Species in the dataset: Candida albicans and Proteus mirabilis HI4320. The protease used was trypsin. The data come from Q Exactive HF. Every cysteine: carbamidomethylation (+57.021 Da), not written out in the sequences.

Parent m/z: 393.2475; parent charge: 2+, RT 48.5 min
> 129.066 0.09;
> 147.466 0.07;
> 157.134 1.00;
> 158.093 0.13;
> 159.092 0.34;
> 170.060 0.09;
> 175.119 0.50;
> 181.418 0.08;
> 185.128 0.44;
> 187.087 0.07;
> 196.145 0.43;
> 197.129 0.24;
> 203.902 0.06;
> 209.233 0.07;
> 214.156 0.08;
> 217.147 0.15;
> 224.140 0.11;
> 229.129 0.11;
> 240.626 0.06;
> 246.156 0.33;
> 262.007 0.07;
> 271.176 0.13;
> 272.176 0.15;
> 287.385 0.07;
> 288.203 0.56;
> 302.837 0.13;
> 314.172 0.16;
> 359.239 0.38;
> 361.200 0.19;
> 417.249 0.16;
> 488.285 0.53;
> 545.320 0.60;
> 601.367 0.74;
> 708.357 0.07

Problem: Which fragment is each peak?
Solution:
- 157.13: a2
- 158.09: y1-NH3
- 175.12: y1
- 185.13: b2
- 271.18: y2-NH3
- 288.20: y2
- 314.17: int. LAE
- 417.25: y3
- 488.29: y4
- 601.37: y5

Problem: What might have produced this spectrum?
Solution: ALLAEIR
Probability: 99%
Also possible: -

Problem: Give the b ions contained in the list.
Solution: b2.

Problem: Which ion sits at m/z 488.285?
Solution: m/z 488.285 is identified as y4, representing the last 4 residues (AEIR), charge 1+.

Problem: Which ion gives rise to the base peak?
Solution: m/z 157.134, ion a2, the first 2 residues (AL), charge 1+, minus CO.

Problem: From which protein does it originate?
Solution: Inositol-1-monophosphatase (suhB, B4EZV1, Proteus mirabilis), residues 252 to 258.